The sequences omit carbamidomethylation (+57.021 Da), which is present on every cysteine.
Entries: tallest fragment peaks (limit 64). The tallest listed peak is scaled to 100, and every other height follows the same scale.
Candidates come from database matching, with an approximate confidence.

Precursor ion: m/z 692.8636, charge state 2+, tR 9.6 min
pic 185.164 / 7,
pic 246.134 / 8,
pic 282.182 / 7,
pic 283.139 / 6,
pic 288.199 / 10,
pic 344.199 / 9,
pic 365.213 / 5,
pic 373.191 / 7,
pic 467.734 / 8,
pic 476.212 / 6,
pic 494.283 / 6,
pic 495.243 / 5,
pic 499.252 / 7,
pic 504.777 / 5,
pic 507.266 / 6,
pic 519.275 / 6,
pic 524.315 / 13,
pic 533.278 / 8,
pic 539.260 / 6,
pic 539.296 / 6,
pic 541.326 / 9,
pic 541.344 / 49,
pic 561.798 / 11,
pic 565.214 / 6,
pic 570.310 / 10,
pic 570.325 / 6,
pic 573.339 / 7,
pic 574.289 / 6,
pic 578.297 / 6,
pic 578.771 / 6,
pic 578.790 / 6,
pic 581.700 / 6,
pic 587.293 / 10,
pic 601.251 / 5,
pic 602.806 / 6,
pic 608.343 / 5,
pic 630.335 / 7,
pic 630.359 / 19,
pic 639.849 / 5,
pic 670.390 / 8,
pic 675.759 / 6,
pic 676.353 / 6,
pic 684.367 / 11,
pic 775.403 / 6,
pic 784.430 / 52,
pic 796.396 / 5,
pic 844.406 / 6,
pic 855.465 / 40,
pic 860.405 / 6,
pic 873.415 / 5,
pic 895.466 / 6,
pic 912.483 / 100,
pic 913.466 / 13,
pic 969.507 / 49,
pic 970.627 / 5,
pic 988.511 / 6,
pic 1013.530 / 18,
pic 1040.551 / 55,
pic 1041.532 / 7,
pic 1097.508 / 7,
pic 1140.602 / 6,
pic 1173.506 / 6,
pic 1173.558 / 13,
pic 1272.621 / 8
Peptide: IMVANANEPGVLR as its M+1 isotope
Confidence in the match: low, 60%
Next best: nothing close
Fragment ions: 288.199 -> y(2)+; 344.199 -> b(3)+; 524.315 -> y(5)-NH3+; 541.344 -> y(5)+; 561.798 -> y(11)-NH3++; 570.310 -> y(11)++; 670.390 -> y(6)+; 784.430 -> y(7)+; 855.465 -> y(8)+; 969.507 -> y(9)+; 1040.551 -> y(10)+

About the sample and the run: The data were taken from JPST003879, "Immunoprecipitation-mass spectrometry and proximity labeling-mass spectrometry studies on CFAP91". The origin of the sample is Mus musculus. The sample: method: nanoLC-MS/MS, timsTOF Pro. The digesting enzyme was trypsin.